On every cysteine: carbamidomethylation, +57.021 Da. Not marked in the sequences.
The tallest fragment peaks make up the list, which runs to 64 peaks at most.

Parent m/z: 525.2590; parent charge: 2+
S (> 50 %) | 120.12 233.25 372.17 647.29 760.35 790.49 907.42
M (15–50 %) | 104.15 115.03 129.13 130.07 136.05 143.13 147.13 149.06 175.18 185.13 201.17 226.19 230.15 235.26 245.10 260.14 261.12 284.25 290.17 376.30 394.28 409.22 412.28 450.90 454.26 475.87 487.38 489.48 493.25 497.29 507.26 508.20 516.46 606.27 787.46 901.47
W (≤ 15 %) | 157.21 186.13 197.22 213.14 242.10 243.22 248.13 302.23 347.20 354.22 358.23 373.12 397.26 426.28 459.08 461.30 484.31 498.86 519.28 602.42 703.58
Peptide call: AAFLCDPQK
Posterior probability: 99%
Modifications: only the fixed ones | Formula: C46H72N12O14S | Precursor error: +2.2 ppm | Explained intensity: 41% | Cleavages seen: 6 of 8 | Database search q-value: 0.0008 | Measured neutral mass: 1048.503 Da | Residues the ladder does not order: P7-Q8
Assignments: a2 (115.03), imm(F) (120.12), y1-18 (129.13), b2 (143.13), y1 (147.13), b3 (290.17), y3-18 (354.22), y3 (372.17), y3 13C (373.12), y7(2+) (454.26), y4 (487.38), prec-18(2+) (516.46), y5 (647.29), y6 (760.35), y7 (907.42)

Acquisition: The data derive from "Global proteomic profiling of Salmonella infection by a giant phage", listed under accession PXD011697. The specimen is from Salmonella phage SPN3US. Experimental condition: material: cells; medium: M9CA medium with glucose. Protein cleavage by trypsin. Acquisition was done on Orbitrap Fusion Lumos. Fragments were measured at unit resolution, so match them within 0.5 m/z.